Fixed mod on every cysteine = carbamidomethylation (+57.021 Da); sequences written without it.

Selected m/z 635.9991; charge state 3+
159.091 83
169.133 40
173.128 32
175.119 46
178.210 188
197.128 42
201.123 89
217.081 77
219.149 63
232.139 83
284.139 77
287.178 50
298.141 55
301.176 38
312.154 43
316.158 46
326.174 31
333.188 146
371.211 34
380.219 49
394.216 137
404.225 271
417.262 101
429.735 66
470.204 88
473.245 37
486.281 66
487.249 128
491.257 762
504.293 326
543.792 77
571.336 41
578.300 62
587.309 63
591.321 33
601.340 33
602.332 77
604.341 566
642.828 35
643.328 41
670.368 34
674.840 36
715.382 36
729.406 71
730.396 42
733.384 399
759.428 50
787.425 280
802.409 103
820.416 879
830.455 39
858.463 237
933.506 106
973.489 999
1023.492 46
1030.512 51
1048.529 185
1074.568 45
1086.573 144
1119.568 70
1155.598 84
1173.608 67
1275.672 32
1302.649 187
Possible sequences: {"RIFSPWADLSELSATGR": 0.99}
Monoisotopic mass: 1904.9745 Da
Observed mass: 1904.975 Da
Explained peaks:
ion	m/z
immonium W	159.091
internal LS-CO	173.128
y1	175.119
internal LS	201.123
internal SE	217.081
y2	232.139
internal PW	284.139
b5++	301.176
y3-NH3	316.158
y3	333.188
b6++	394.216
y4	404.225
b3	417.262
b7++	429.735
internal PWAD	470.204
y5-H2O	473.245
b4-H2O	486.281
b8++	487.249
y5	491.257
b4	504.293
b9++	543.792
b10-H2O++	578.300
b10++	587.309
b5	601.340
y6	604.341
b11-H2O++	642.828
b11-H2O++ isotope	643.328
y7	733.384
a6	759.428
b6	787.425
y8-H2O	802.409
y8	820.416
b7	858.463
y9	933.506
b8	973.489
y10-H2O	1030.512
y10	1048.529
b9	1086.573
y11	1119.568
b10-H2O	1155.598
b10	1173.608
b11	1302.649

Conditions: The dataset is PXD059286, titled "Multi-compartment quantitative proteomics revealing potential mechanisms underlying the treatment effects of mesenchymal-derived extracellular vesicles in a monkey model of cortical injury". Source species: Macaca mulatta. Conditions of this sample: material: depleted plasma; health: cortical injury of primary motor cortex; time: 14 days after injury (before second infusion). Digestion of the proteins employed trypsin. The mass spectrometer used was Orbitrap Fusion Lumos, with HCD as the fragmentation method.